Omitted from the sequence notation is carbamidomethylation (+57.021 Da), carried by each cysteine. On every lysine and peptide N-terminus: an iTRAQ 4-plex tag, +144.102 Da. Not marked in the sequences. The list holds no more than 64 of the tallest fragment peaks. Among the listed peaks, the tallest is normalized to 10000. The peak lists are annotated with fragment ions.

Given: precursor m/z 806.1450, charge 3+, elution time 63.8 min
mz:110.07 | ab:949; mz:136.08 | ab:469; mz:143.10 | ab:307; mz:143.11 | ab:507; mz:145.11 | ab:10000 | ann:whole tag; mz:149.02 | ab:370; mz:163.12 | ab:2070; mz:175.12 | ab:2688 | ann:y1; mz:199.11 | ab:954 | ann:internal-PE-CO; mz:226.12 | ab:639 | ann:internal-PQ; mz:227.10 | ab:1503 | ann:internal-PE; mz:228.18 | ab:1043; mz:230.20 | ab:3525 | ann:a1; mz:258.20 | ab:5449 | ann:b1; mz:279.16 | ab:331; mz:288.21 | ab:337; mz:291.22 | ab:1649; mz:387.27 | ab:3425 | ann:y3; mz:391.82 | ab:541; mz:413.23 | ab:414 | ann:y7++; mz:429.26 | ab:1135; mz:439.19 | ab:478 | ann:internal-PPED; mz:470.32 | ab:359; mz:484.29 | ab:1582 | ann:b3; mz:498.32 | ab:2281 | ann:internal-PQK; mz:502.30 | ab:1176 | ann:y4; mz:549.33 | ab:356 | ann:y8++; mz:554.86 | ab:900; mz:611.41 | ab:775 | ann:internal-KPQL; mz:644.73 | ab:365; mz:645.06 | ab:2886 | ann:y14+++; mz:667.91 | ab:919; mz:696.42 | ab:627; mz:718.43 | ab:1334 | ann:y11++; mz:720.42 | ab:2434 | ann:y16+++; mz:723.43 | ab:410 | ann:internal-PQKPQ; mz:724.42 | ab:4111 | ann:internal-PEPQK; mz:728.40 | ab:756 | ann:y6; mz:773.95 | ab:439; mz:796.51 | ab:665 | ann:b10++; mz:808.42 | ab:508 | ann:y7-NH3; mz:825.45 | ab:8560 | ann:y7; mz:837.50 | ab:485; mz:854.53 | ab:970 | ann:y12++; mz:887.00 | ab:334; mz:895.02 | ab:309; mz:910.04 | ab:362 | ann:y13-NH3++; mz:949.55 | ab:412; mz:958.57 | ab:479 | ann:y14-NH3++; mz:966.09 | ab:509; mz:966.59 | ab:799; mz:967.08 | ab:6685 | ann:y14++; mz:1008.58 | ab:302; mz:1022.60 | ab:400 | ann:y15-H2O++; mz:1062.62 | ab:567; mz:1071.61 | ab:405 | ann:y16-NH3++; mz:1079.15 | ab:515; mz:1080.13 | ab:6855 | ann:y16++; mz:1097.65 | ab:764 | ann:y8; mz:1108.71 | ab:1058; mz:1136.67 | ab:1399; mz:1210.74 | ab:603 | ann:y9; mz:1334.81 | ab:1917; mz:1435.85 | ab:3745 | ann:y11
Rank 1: IPEPQKPQLKPPEDIVR
How sure: very strong
PTMs: only the fixed ones
Molecular formula: C102[13C]9H186N27[15N]3O29
Precursor mass error: -3.4 ppm
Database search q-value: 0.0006
Organism: Homo sapiens
Precursor neutral mass: 2415.413 Da

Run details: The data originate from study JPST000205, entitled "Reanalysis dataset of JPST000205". The sample is from Homo sapiens. Sample details: strain: HCT116; material: cells; health: colorectal cancer; itraq mix: metastatic clone (116, 117) vs non-metastatic parent clone (114, 115). Enzymatic digestion was performed using trypsin. Acquired on LTQ Orbitrap Velos.